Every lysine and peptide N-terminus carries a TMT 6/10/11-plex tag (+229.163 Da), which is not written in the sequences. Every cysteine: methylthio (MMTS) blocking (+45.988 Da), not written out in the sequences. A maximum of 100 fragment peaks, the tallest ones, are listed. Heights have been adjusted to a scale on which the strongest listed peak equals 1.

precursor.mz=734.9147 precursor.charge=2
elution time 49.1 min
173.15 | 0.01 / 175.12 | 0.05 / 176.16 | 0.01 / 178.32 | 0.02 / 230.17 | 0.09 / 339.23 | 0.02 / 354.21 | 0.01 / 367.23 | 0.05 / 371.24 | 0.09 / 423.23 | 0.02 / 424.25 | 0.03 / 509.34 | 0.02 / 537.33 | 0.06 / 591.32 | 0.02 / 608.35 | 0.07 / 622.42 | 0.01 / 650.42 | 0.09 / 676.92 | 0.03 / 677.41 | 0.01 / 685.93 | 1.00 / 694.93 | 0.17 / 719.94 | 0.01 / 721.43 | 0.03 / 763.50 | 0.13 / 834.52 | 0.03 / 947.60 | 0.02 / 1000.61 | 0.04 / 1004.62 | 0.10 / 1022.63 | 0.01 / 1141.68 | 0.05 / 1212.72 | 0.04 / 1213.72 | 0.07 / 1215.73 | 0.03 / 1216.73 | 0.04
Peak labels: y1 +R at 175.12, y3 +PV at 371.24, b1 +H at 367.23, b2 +G at 424.25, b3 +L at 537.33, b4 +L at 650.42, b5 +L at 763.50, y3-17 at 354.21, y6-98 at 608.35, y7-98 at 721.43, y8-98 at 834.52, y9-98 at 947.60, y10-98 at 1004.62, b8-98 at 1000.61, a1 at 339.23, a3 at 509.34, a4 at 622.42, precursor-98^2 at 685.93, whole tag at 230.17
Candidates, best first:
1. HGLLLPAS[Phospho]PVR [very high]
PTMs: phosphorylation on S8
Calculated monoisotopic mass: 1467.8166 Da
Precursor error: -1.2 ppm
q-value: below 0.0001
From protein: P2R1A-PPP2R2A-interacting phosphatase regulator 1 (Pabir1, Q9DB52)
Species: Mus musculus
Observed mass: 1467.815 Da
Stretches of unproven order: P6-S8, P9-V10

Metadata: The sample material stems from Mus musculus. Experimental condition: strain: C57BL/6J; material: quadriceps muscle; extract: TiO2 phosphopeptide enrichment (acetyl-lysine flow-through); sex: female; mixed groups: young, aged, aged + Corylin, pooled reference. For digestion, trypsin was used. The mass spectrometer was Orbitrap Fusion Lumos.